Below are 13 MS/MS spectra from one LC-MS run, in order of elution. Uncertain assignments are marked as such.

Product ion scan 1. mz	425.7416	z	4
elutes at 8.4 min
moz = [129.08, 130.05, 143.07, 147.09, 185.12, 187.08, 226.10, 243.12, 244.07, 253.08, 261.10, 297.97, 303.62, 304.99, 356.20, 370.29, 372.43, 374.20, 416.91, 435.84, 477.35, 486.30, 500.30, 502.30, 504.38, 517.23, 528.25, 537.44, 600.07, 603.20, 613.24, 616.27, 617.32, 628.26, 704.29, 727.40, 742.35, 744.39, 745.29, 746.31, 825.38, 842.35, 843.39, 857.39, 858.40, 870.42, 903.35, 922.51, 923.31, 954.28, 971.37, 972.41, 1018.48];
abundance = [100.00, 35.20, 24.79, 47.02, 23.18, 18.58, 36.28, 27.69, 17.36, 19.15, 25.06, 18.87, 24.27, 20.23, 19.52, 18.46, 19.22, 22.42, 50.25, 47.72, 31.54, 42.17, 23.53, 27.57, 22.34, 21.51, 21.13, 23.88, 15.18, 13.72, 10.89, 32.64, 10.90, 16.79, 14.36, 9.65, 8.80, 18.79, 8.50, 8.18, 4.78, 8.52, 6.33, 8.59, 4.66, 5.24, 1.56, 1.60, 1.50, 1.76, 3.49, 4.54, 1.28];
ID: KLRETQNTLNQLNK, secure
Modifications: none
Mass error: -0.2 ppm
Intensity explained: 47%
Bond coverage: 8 of 13
Order taken from the database: K1-T5, Q6-N7
Peak identities:
y1-H2O 129.08
y1 147.09
y2-H2O 243.12
y2 261.10
y3-H2O 356.20
a3 370.29
y3 374.20
b7++ 435.84
b8-H2O++ 477.35
b8++ 486.30
y4 502.30
b10++ 600.07
y5 616.27
y5 13C 617.32
b5 628.26
b7 870.42
b8 971.37

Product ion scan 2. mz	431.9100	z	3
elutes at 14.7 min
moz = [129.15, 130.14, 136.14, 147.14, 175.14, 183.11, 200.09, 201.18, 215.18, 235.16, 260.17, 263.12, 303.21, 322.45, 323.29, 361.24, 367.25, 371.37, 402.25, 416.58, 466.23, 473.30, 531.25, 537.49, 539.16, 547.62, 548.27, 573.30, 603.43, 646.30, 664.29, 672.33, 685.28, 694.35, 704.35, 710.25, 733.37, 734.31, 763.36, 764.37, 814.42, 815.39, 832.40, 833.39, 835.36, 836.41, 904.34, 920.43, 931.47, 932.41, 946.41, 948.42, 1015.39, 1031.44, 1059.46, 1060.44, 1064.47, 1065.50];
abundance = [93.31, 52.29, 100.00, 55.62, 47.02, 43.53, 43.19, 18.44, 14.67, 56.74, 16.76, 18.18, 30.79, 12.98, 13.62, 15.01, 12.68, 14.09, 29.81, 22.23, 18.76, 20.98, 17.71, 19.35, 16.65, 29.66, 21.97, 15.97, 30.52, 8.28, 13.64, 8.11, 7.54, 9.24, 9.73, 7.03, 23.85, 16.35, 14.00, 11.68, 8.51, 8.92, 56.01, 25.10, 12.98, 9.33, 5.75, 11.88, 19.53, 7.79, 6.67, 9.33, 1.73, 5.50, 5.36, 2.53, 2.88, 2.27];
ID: AQYVVTRDTIK, secure
Modifications: none
Mass error: -0.5 ppm
Intensity explained: 45%
Bond coverage: 7 of 10
Order taken from the database: A1-Q2, T6-D8
Peak identities:
y1-H2O 129.15
imm. Y 136.14
y1 147.14
b2 200.09
y2 260.17
y3 361.24
y6++ 367.25
y7++ 416.58
y8++ 466.23
y9++ 548.27
y6 733.37
y7-H2O 814.42
y7-NH3 815.39
y7 832.40
y7 13C 833.39
y8 931.47
y8 13C 932.41

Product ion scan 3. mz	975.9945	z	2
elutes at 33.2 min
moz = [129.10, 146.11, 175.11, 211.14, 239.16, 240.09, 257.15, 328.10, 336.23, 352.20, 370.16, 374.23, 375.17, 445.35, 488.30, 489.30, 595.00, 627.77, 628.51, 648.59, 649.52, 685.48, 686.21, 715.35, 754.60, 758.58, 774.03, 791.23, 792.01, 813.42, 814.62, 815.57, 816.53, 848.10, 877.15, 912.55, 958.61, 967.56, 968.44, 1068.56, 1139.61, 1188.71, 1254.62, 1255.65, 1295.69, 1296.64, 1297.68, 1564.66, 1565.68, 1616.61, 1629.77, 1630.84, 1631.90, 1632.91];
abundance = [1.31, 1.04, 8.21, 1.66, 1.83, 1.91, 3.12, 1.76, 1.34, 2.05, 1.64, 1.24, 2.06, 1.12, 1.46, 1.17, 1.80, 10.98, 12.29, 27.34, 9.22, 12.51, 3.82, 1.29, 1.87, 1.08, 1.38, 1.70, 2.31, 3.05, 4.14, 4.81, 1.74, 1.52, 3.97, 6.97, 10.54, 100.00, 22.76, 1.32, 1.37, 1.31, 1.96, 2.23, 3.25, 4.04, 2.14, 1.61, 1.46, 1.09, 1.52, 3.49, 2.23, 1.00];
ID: QQLPDDATLRHQIMER, probable
Modifications: none
Mass error: +0.2 ppm
Intensity explained: 16%
Bond coverage: 5 of 15
Order taken from the database: L3-D5, A7-R10, H11-E15
Peak identities:
y1 175.11
b2 257.15
b3-H2O 352.20
y10++ 627.77
y11++ 685.48
y6 813.42
b14-H2O++ 815.57
b14-NH3 1630.84
b14-NH3 13C 1631.90

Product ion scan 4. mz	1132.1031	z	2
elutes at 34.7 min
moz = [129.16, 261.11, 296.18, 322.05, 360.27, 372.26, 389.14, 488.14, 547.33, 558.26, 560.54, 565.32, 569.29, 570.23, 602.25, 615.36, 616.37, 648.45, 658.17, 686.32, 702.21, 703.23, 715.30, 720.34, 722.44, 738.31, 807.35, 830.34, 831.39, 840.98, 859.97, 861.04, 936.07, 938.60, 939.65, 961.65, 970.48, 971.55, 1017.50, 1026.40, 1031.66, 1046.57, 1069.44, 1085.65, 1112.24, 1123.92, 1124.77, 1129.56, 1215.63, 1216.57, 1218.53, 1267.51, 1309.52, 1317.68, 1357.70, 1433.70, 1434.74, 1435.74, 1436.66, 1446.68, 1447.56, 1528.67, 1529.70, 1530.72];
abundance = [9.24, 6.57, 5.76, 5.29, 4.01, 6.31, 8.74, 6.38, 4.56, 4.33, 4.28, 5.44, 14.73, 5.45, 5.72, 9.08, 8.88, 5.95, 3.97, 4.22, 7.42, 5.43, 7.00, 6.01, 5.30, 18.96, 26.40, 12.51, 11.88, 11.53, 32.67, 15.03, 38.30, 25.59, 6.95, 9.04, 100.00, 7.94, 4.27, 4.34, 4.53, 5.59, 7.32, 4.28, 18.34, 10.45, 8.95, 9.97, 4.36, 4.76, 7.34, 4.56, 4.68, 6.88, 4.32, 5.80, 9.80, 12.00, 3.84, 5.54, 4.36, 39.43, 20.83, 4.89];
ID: AGLGHEHKPVGSFLFAGPTGVGK, probable
Modifications: none
Mass error: +0.3 ppm
Intensity explained: 14%
Bond coverage: 10 of 22
Order taken from the database: A1-G2, L3-E6, P9-V10, G11-F13, L14-F15, P18-T19, G20-K23
Peak identities:
b2 129.16
y4 360.27
y6 558.26
b6 565.32
y7 615.36
y8 686.32
b7 702.21
b8 830.34
y17-H2O++ 840.98
b10 1026.40
p-NH3++ 1123.92
b13 1317.68
y15 1433.70

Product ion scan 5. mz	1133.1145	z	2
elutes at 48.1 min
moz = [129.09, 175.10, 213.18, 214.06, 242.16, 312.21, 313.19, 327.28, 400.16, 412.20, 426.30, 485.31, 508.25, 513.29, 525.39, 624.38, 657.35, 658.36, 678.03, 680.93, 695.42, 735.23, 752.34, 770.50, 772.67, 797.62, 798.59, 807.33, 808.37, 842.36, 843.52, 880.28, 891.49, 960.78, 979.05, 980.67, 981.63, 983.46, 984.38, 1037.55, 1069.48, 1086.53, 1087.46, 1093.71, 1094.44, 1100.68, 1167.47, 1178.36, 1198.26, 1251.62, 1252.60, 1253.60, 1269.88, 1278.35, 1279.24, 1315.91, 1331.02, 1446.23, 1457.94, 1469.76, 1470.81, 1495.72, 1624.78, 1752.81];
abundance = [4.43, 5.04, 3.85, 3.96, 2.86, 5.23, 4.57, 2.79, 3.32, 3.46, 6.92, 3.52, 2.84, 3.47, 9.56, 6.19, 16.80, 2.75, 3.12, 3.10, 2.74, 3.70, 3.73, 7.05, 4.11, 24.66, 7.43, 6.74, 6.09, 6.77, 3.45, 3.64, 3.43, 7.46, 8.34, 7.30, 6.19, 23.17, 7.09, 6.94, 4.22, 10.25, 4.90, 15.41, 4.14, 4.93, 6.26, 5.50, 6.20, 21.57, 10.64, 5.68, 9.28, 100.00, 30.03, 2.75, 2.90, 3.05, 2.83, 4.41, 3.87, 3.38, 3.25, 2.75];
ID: TVAQIKEGATVAIPNDPTNLGR, probable
Modifications: none
Mass error: +0.9 ppm
Intensity explained: 20%
Bond coverage: 8 of 21
Order taken from the database: T1-Q4, G8-V11, A12-I13, P14-D16, P17-G21
Peak identities:
y1 175.10
y2-H2O 214.06
y3-H2O 327.28
b4 400.16
a5 485.31
b5 513.29
b6-NH3 624.38
y6 657.35
y6 13C 658.36
b7-H2O 752.34
b7 770.50
y9 983.46
y9 13C 984.38
y11 1167.47
y15 1495.72
y16 1624.78
y17 1752.81

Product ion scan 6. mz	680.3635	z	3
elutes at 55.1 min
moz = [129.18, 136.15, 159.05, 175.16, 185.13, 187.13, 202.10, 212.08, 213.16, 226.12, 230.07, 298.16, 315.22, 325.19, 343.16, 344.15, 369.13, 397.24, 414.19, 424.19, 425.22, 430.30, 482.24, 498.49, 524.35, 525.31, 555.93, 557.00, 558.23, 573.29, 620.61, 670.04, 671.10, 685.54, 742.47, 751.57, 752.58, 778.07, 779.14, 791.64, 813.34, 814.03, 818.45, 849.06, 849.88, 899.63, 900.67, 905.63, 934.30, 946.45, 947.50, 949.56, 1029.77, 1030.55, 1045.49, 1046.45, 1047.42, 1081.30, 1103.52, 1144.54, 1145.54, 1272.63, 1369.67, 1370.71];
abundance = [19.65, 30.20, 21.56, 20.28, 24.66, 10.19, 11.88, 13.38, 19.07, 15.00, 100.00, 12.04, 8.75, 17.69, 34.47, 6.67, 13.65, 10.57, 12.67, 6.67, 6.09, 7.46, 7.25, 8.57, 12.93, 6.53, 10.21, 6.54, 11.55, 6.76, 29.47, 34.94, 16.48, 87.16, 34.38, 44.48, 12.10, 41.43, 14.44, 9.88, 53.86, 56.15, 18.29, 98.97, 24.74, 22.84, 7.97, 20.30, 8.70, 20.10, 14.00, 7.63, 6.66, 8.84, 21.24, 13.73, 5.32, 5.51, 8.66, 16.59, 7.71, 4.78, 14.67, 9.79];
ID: DNLAAANPQVVKEMQGVVR, secure
Modifications: none
Mass error: +2.8 ppm
Intensity explained: 63%
Bond coverage: 15 of 18
Order taken from the database: D1-N2, E13-M14
Peak identities:
y1 175.16
y3++ 187.13
a2 202.10
b2-H2O 212.08
b2-NH3 213.16
b2 230.07
a3 315.22
b3-H2O 325.19
b3 343.16
b4-NH3 397.24
b4 414.19
y4 430.30
y5 558.23
y10++ 573.29
b7 670.04
b7 13C 671.10
y12++ 685.54
y13++ 742.47
y14++ 778.07
y15++ 813.34
y7 818.45
y16++ 849.06
y17++ 905.63
y8 946.45
y8 13C 947.50
y9 1045.49
y9 13C 1046.45
y10 1144.54
y10 13C 1145.54
y11 1272.63
y12 1369.67
y12 13C 1370.71

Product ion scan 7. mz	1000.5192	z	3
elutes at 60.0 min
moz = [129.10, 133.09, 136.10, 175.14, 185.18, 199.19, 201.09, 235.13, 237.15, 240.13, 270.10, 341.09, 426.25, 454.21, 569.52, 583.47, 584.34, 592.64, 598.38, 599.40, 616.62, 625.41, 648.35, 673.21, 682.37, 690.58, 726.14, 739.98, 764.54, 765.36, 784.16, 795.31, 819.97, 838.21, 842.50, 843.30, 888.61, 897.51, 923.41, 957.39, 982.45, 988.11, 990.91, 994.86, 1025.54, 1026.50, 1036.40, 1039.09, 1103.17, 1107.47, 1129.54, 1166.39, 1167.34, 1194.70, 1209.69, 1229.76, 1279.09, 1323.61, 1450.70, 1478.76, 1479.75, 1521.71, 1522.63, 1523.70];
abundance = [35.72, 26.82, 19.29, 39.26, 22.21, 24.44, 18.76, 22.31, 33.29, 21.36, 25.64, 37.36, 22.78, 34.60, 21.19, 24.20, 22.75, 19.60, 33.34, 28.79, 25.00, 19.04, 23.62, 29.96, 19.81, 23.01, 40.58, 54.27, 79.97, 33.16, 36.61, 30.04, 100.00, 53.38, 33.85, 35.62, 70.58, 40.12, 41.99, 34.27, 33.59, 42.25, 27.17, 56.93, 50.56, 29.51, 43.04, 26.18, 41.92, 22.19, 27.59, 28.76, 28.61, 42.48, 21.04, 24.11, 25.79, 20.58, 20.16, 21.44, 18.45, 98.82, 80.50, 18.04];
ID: EQIARGELKPGDALPTESALQTEFGVSR, probable
Modifications: none
Mass error: -0.1 ppm
Intensity explained: 42%
Bond coverage: 12 of 27
Order taken from the database: E1-R5, G6-E7, P10-L14, P15-T16, T22-S27
Peak identities:
y1 175.14
b2-H2O 240.13
b5 598.38
b14++ 739.98
b7 784.16
y7 795.31
b8 897.51
y8 923.41
b19++ 982.45
y19++ 988.11
p-H2O+++ 994.86
b9 1025.54
b9 13C 1026.50
y9 1036.40
b20++ 1039.09
b21++ 1103.17
y10 1107.47
y11 1194.70
y12 1323.61
b14 1478.76
b14 13C 1479.75
y14 1521.71
y14 13C 1522.63

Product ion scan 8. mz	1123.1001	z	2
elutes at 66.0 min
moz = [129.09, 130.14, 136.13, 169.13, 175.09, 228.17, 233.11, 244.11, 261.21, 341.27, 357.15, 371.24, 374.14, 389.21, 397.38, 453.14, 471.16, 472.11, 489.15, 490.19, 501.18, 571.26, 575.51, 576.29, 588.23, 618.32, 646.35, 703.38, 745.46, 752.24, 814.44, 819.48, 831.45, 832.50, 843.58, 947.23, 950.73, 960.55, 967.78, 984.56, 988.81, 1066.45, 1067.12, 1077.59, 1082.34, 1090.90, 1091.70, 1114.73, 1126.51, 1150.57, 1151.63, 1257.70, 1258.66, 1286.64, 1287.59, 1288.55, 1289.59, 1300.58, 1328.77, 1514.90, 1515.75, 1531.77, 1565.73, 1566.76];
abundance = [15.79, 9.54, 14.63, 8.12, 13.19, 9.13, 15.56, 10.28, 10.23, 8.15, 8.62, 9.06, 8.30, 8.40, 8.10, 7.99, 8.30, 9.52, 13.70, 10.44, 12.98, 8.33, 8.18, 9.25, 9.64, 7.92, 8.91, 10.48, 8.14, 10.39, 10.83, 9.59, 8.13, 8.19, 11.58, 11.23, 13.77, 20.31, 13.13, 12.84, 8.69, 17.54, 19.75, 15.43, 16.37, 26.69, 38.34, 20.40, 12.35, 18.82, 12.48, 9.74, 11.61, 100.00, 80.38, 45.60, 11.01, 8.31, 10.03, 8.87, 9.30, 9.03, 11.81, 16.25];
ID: M(ox)LQQTIEQALLEQGRITEK, secure
Modifications: oxidation on M1
Mass error: +3.2 ppm
Intensity explained: 19%
Bond coverage: 9 of 18
Order taken from the database: M1-L2, Q4-T5, E7-Q8, A9-L11, R15-K19
Peak identities:
y1-H2O 129.09
a2 233.11
b2 261.21
b3-H2O 371.24
b3 389.21
a4 489.15
b5 618.32
y5 646.35
y6 703.38
y7-NH3 or y14++ 814.44
y7 831.45
a7 832.50
b7-NH3 843.58
y8 960.55
y11 1257.70
y13 1514.90
y13 13C 1515.75

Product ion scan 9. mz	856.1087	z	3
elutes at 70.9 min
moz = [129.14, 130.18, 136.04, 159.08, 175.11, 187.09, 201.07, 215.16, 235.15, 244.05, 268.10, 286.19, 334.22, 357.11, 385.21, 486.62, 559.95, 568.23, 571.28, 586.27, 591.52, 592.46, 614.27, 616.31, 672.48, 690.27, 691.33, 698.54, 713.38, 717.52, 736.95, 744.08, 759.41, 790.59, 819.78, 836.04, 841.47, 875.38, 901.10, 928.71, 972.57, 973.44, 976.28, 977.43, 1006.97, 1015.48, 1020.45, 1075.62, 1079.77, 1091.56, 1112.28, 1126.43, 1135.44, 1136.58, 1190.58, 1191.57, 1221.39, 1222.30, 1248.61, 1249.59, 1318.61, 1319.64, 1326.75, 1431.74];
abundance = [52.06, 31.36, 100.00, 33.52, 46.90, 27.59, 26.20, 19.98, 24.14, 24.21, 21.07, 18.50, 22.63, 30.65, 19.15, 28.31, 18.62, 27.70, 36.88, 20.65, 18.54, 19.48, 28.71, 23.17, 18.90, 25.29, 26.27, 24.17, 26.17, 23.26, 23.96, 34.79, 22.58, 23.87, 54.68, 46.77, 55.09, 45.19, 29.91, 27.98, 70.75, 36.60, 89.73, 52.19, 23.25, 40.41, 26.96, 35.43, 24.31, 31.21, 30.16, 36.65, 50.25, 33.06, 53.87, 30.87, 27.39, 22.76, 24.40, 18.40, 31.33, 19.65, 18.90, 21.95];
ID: REGATVVQMYLQDVTASMSRPVK, secure
Modifications: none
Mass error: -0.0 ppm
Intensity explained: 53%
Bond coverage: 13 of 22
Order taken from the database: R1-E2, G3-V6, A16-S17, S19-K23
Peak identities:
a1 or y1-H2O 129.14
imm. Y 136.04
b2-H2O 268.10
b2 286.19
b7++ 357.11
b9++ 486.62
b10++ or y5-H2O 568.23
y5 586.27
b6 614.27
b11-NH3++ or b11-H2O++ 616.31
b7 713.38
y6 717.52
b8 841.47
y8 875.38
b9 972.57
b9 13C 973.44
y9 976.28
y9 13C 977.43
y10 1075.62
b20++ or y20++ 1112.28
b10 1135.44
b10 13C 1136.58
y11 1190.58
y11 13C 1191.57
b11 1248.61
b11 13C 1249.59
y12 1318.61
y12 13C 1319.64
y13 1431.74

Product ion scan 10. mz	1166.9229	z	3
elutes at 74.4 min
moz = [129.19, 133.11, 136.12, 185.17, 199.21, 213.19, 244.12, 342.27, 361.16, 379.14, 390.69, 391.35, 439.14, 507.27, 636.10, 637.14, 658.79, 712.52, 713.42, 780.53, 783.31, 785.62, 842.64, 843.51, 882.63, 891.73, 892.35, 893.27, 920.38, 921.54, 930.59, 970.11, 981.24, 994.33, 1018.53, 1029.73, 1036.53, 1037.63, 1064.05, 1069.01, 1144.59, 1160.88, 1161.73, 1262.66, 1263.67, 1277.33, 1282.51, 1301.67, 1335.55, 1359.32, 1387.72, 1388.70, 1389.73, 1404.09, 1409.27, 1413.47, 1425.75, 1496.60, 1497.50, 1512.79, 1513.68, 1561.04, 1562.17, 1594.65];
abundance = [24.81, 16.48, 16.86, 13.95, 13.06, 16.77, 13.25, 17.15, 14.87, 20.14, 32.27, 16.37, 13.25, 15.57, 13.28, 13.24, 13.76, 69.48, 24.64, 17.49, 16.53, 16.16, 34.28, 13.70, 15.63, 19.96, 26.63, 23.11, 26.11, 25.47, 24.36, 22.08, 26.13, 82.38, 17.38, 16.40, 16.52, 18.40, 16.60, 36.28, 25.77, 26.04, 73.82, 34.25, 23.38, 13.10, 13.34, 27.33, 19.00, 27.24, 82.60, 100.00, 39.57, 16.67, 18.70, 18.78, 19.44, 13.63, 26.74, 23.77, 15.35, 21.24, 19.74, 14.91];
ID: LRAARPDIQISSDFIVGFPGETTEDFEKTMK, probable
Modifications: none
Mass error: -0.9 ppm
Intensity explained: 31%
Bond coverage: 10 of 30
Order taken from the database: L1-D7, I8-D13, F14-I15, P19-D25, T29-K31
Peak identities:
y1-H2O 129.19
y3-H2O 361.16
y3 379.14
b7++ 390.69
y4 507.27
y5 636.10
b13++ 712.52
b7 780.53
y6 783.31
b15++ 842.64
b16++ 892.35
b17++ 920.38
b18++ 994.33
p-H2O+++ 1160.88
b27++ 1496.60
y13 1512.79
y13 13C 1513.68
b28++ 1561.04

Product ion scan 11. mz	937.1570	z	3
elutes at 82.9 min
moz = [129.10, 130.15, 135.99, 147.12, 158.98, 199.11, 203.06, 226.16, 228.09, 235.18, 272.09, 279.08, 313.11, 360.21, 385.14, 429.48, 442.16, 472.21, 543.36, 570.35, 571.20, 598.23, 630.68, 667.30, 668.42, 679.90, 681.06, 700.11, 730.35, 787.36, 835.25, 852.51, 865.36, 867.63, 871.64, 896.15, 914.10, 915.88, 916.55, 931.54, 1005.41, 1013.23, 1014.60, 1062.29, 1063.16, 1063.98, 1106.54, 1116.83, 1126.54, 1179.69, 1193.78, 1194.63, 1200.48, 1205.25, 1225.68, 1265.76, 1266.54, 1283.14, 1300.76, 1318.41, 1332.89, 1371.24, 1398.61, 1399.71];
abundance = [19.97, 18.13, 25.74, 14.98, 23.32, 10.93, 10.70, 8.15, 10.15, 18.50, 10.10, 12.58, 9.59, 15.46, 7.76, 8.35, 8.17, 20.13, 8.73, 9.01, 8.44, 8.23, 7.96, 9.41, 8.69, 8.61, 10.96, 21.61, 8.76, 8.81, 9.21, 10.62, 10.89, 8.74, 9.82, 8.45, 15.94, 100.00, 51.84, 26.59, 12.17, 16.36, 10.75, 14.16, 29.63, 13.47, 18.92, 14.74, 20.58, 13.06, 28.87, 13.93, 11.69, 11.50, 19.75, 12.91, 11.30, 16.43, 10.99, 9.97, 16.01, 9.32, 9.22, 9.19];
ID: YAGERVM(ox)LLFTNPTDVERLVEGGVK, uncertain; YAGERVM(ox)LLFTNPTDVERIVEGGVK, uncertain
Peak identities, taking the likeliest candidate:
y1-H2O 129.10
imm. Y 135.99
y1 147.12
y2-H2O 228.09
b2 235.18
y4 360.21
y8++ 429.48
y5-NH3 472.21
y10++ 543.36
y6-H2O 570.35
y13++ 700.11
p-H2O+++ 931.54
b10-NH3 1179.69
y11 1200.48
b21++ 1225.68
b23++ 1283.14
y13 1398.61
y13 13C 1399.71

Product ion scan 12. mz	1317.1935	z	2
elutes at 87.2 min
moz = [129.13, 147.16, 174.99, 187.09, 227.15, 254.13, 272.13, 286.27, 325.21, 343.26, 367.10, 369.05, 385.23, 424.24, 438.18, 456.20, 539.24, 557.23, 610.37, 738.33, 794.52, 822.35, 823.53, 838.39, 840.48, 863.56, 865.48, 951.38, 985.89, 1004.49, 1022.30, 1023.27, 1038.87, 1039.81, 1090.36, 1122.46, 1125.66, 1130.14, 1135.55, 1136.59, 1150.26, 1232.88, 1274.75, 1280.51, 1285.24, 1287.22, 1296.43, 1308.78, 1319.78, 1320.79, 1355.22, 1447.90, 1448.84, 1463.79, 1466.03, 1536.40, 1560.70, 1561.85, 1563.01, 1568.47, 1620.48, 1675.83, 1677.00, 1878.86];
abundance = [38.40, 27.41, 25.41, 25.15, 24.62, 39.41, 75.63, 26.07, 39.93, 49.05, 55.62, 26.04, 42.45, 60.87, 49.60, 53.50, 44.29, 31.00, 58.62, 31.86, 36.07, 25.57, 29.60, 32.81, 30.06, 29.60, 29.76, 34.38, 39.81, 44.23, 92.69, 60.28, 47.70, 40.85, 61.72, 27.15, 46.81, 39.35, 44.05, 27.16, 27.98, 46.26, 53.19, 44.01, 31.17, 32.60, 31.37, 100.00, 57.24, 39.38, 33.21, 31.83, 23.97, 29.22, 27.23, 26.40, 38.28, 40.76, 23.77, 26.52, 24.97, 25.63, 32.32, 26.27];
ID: GLTLATAQSDDLQALLAERLEGGYK, secure
Modifications: none
Mass error: +0.6 ppm
Intensity explained: 50%
Bond coverage: 15 of 24
Order taken from the database: G1-T3, A7-D10, A14-L15, R19-E21, G23-Y24
Peak identities:
y1-H2O 129.13
y1 147.16
b3-H2O 254.13
b3 272.13
y3 367.10
b4 385.23
y4 424.24
b5-H2O 438.18
b5 456.20
b6-H2O 539.24
b6 557.23
b7-H2O 610.37
b8-H2O 738.33
y7 822.35
y15++ 838.39
y8 951.38
y9 1022.30
y9 13C 1023.27
y19++ 1038.87
y10 1135.55
y10 13C 1136.59
y12 1319.78
y12 13C 1320.79
y13 1447.90
y13 13C 1448.84
y14 1560.70
y14 13C 1561.85
y15 1675.83
y15 13C 1677.00

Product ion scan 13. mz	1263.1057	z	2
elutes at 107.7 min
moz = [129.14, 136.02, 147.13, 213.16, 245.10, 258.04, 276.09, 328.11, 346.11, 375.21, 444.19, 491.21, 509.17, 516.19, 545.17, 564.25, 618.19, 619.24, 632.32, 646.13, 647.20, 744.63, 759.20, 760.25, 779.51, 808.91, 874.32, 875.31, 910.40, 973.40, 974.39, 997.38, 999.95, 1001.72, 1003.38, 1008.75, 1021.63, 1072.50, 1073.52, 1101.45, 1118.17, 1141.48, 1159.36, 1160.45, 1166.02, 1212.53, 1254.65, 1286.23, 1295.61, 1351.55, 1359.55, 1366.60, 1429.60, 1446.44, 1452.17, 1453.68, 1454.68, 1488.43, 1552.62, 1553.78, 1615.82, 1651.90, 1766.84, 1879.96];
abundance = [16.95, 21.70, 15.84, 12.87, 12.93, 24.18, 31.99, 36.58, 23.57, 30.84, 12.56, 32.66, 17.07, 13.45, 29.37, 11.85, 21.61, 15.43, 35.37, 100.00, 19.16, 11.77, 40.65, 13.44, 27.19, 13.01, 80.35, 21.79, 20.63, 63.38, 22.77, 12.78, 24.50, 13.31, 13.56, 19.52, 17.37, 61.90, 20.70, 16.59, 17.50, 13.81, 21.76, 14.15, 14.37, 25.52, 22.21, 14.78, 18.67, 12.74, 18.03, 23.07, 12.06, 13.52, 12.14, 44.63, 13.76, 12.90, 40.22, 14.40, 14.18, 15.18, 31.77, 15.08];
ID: (ac)-AMTYHLDVVSAEQQMFSGLVEK, secure
Modifications: acetylation on the N-terminus
Mass error: -0.4 ppm
Intensity explained: 79%
Bond coverage: 18 of 21
Order taken from the database: A1-M2, G18-L19
Peak identities:
y1-H2O 129.14
imm. Y 136.02
y1 147.13
b2 245.10
y2-H2O 258.04
y2 276.09
b3-H2O 328.11
b3 346.11
y3 375.21
b4-H2O 491.21
b4 509.17
y5 545.17
a5 618.19
y6 632.32
b5 646.13
b5 13C 647.20
b6 759.20
b6 13C 760.25
y7 779.51
b7 874.32
b7 13C 875.31
y8 910.40
b8 973.40
b8 13C 974.39
y18-H2O++ 999.95
b9 1072.50
b9 13C 1073.52
b10-H2O 1141.48
b10 1159.36
b10 13C 1160.45
b11-H2O 1212.53
y11 1295.61
b12 1359.55
y12 1366.60
y13 1453.68
y13 13C 1454.68
y14 1552.62
y14 13C 1553.78
b14 1615.82
y15 1651.90
y16 1766.84
y17 1879.96

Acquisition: Proteolysis: trypsin. MS instrument: Orbitrap Fusion | fragmentation: HCD. Fragments were measured at unit resolution, so match them within 0.5 m/z.